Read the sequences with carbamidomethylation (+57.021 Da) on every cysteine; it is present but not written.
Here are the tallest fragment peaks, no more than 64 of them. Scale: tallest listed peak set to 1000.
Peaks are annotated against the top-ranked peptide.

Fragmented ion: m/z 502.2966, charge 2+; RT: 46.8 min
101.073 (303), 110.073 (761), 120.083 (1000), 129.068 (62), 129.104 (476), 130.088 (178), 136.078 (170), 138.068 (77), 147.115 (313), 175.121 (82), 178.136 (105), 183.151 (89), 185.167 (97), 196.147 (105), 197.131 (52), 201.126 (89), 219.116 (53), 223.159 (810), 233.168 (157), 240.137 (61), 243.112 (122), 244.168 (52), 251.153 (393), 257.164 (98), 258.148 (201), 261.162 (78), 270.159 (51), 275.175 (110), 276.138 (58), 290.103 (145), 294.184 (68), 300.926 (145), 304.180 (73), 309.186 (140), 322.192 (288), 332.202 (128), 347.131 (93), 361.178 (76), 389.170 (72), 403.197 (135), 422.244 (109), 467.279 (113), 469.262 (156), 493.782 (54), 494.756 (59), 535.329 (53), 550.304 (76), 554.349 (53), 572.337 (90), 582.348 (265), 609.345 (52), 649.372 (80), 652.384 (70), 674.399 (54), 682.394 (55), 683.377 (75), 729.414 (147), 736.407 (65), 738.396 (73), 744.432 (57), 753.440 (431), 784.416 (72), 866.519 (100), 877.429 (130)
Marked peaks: 147.115 y1 +K, 275.175 y2 +Q, 422.244 y3 +F, 535.329 y4 +L, 753.440 y6 +AF, 866.519 y7 +I, 251.153 b2 +HI, 322.192 b3 +A, 469.262 b4 +F, 582.348 b5 +L, 729.414 b6 +F, 129.104 y1-H2O, 130.088 y1-NH3, 257.164 y2-H2O, 258.148 y2-NH3, 736.407 y6-NH3, 304.180 b3-H2O, 223.159 a2, 554.349 a5, 493.782 precursor-NH3^2, 219.116 int. AF, 233.168 int. FL-CO, 261.162 int. FL, 276.138 int. FQ, 332.202 int. IAF, 101.073 imm Q, 110.073 imm H, 120.083 imm F
Proposed sequence: HIAFLFQK
Match probability: 0.99
Elemental formula: C50H74N12O10
Calculated mass: 1002.5651 Da
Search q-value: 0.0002

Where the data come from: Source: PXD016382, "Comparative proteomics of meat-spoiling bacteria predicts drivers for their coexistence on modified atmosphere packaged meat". Experimental condition: material: bacterial cells; medium: meat simulation medium; time: exponential growth phase. Proteolytic enzyme: trypsin. The measurements used Q Exactive HF-X as the mass spectrometer and HCD for fragmentation.